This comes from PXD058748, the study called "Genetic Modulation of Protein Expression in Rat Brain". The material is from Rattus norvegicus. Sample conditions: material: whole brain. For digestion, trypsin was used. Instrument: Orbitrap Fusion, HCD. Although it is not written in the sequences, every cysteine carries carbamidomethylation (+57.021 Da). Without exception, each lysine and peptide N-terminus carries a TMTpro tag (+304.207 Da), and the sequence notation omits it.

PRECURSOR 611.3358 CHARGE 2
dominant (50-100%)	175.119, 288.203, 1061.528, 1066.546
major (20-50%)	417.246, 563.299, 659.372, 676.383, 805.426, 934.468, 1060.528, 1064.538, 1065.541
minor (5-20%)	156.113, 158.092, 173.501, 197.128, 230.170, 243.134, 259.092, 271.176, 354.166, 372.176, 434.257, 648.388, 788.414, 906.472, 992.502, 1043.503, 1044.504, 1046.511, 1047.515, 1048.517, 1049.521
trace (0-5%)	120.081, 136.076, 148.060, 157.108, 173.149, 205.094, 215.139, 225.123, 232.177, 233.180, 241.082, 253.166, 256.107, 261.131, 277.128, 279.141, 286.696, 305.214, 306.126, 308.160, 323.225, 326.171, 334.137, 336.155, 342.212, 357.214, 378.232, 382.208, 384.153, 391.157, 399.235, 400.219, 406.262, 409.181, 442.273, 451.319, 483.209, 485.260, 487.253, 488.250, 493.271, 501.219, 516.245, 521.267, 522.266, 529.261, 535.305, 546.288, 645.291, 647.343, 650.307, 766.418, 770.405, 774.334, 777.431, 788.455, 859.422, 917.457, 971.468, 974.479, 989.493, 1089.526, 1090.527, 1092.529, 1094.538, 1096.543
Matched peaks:
- 175.119: y1 +R
- 288.203: y2 +L
- 417.246: y3 +E
- 546.288: y4 +E
- 659.372: y5 +I
- 788.414: y6 +E
- 434.257: b1 +E
- 563.299: b2 +E
- 676.383: b3 +I
- 805.426: b4 +E
- 934.468: b5 +E
- 157.108: y1-H2O
- 158.092: y1-NH3
- 271.176: y2-NH3
- 399.235: y3-H2O
- 400.219: y3-NH3
- 529.261: y4-NH3
- 770.405: y6-H2O
- 406.262: a1
- 535.305: a2
- 648.388: a3
- 777.431: a4
- 906.472: a5
- 215.139: internal-EI-CO
- 225.123: internal-EI-H2O
- 241.082: internal-EE-H2O
- 243.134: internal-EI
- 259.092: internal-EE
- 354.166: internal-EIE-H2O
- 372.176: internal-EIE
- 485.260: internal-IEEL
- 501.219: internal-EIEE
- 305.214: cleaved tag
Candidate peptides:
* EEIEELR	moderate
* EELEEIR	very weak
* EELEELR	very weak
Measured neutral mass: 1220.657 Da